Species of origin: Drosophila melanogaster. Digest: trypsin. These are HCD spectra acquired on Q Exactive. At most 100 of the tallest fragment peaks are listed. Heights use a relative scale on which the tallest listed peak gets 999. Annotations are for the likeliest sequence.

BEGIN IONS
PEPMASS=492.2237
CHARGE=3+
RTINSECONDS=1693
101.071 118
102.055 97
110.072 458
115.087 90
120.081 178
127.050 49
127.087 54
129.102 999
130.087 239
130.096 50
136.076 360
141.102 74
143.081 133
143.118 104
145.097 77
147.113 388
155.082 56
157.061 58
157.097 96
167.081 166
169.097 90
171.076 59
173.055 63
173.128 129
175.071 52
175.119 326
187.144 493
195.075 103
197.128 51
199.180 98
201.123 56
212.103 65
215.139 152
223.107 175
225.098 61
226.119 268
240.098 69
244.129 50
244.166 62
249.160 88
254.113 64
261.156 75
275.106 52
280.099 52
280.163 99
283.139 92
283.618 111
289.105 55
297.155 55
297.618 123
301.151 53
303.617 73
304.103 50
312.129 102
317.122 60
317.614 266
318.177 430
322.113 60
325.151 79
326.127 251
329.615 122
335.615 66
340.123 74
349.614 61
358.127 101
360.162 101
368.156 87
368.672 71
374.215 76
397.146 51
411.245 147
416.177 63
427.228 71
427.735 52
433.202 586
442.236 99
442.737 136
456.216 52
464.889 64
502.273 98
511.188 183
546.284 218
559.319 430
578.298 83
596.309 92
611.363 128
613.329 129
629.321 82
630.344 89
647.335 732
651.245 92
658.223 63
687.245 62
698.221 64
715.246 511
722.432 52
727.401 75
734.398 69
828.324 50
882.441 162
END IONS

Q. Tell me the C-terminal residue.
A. Lysine (K)

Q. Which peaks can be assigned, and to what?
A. y1-H2O at 129.102, y6 at 647.335, y4 at 433.202, b7 at 715.246, H immonium at 110.072, y3 at 318.177, y1 at 147.113, y1-NH3 at 130.087, y5 at 546.284, b5 at 511.188, b6++ at 329.615, a3 at 312.129, b7++ at 358.127, b7-CH4SO at 651.245, y6-H2O at 629.321, y2 at 261.156, b3 at 340.123, b7-NH3 at 698.221, y4-NH3 at 416.177, b6 at 658.223, b7-NH3++ at 349.614, b3-H2O at 322.113, y3-NH3 at 301.151, a2 at 175.071, b4 at 397.146, y2-NH3 at 244.129, b8 at 828.324

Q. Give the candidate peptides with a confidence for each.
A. DSHGNM(+15.99)GLTIDGNK [near certain, 99%]

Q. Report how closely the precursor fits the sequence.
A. Referenced to the computed m/z of 492.2245, the error is -1.7 ppm.

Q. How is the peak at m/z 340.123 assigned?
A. m/z 340.123 is assigned as b3, that is, the first 3 residues (DSH), charge 1+.